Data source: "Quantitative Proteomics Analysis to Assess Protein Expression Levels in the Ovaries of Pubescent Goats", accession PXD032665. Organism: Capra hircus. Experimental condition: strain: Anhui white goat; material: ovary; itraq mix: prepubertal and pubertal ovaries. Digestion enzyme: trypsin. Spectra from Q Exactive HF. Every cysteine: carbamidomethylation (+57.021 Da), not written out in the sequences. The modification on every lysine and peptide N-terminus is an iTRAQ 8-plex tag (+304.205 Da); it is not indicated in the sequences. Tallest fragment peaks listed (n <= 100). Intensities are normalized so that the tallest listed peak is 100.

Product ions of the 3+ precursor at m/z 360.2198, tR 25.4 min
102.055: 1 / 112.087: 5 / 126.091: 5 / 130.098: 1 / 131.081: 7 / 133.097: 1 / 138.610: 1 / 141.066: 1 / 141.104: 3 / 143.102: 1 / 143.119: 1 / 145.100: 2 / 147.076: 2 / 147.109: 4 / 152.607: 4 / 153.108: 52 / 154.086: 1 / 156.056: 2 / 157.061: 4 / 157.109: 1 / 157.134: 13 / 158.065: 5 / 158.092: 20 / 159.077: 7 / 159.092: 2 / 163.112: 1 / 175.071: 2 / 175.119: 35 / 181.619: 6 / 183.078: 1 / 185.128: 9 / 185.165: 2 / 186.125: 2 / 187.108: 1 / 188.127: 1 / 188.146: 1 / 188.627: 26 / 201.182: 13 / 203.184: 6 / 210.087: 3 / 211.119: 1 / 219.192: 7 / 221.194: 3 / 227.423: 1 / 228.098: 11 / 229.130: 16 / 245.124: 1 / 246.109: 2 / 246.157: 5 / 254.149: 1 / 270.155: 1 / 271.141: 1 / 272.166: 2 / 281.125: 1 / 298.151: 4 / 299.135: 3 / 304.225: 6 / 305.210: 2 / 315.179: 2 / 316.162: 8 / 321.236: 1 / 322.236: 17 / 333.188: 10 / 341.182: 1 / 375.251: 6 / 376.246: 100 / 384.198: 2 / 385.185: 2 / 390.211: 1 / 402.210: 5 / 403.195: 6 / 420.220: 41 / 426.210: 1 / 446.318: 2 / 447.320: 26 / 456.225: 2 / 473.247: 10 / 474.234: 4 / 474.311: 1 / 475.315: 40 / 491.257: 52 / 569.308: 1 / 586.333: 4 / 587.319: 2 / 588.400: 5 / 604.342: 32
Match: AVLAASSR, probability 70%; AVLASASR, probability 25%
Identified fragments under the best match:
112.09 R-NH3 immonium
131.08 int. AS-CO
141.07 int. AS-H2O
147.08 int. SS-CO
157.06 int. SS-H2O
157.11 y1-H2O
157.13 int. LA-CO
158.09 y1-NH3
159.08 int. AS
175.07 int. SS
175.12 y1
185.13 int. LA
228.10 int. ASS-H2O
245.12 y2-NH3
246.11 int. ASS
305.21 tag ion
376.25 b1
402.21 y4-H2O
403.20 y4-NH3
420.22 y4
447.32 a2
473.25 y5-H2O
474.23 y5-NH3
475.32 b2
491.26 y5
586.33 y6-H2O
587.32 y6-NH3
588.40 b3
604.34 y6